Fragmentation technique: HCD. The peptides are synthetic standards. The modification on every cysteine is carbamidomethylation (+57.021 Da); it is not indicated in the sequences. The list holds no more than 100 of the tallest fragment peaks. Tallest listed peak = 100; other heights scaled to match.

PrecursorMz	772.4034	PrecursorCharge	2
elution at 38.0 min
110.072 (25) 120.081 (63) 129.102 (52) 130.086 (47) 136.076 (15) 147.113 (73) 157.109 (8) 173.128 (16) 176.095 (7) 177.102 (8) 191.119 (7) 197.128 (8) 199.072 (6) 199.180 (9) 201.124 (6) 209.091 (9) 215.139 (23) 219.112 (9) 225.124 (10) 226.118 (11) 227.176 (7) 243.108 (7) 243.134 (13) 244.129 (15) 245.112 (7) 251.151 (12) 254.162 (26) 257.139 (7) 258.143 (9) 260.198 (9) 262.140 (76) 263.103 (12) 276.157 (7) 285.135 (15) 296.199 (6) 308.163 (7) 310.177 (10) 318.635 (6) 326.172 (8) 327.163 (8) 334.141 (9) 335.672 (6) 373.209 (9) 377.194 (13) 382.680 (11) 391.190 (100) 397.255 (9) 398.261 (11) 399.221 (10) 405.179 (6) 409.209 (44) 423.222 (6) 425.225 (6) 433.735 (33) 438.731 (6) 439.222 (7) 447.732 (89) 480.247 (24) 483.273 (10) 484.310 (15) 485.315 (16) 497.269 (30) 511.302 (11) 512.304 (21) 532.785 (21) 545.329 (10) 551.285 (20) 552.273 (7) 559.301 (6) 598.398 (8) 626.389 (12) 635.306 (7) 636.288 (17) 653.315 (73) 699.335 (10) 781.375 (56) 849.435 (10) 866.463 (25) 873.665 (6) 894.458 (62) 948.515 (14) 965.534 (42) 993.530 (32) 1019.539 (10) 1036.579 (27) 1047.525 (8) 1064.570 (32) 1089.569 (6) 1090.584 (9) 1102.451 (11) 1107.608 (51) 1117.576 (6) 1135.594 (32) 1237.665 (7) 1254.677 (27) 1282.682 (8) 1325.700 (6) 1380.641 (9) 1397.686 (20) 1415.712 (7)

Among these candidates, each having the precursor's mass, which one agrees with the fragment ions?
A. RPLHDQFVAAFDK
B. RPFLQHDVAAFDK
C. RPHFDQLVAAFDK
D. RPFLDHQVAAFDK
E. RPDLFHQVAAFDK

Best fit: C
Matched b and y fragment ions: 16 for A, 15 for B, 18 for C, 15 for D and 15 for E.

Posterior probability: 0.99
Peaks accounted for: 147.113: y_1; 262.140: y_2; 409.209: y_3; 480.247: y_4; 551.285: y_5; 254.162: b_2; 653.315: b_5; 781.375: b_6; 391.190: b_6²⁺; 894.458: b_7; 447.732: b_7²⁺; 993.530: b_8; 497.269: b_8²⁺; 1064.570: b_9; 532.785: b_9²⁺; 1135.594: b_10; 1282.682: b_11; 1397.686: b_12; 129.102: y_1-H2O; 130.086: y_1-NH3; 244.129: y_2-H2O; 245.112: y_2-NH3; 373.209: b_3-H2O; 635.306: b_5-H2O; 636.288: b_5-NH3; 382.680: b_6-NH3²⁺; 438.731: b_7-H2O²⁺; 439.222: b_7-NH3²⁺; 1047.525: b_9-NH3; 559.301: b_10-H2O²⁺; 866.463: a_7; 965.534: a_8; 1107.608: a_10; 1254.677: a_11; 191.119: int(AF-CO); 219.112: int(AF); 257.139: int(HF-CO); 263.103: int(FD); 285.135: int(HF); 334.141: int(AFD); 405.179: int(AAFD); 110.072: imm H; 120.081: imm F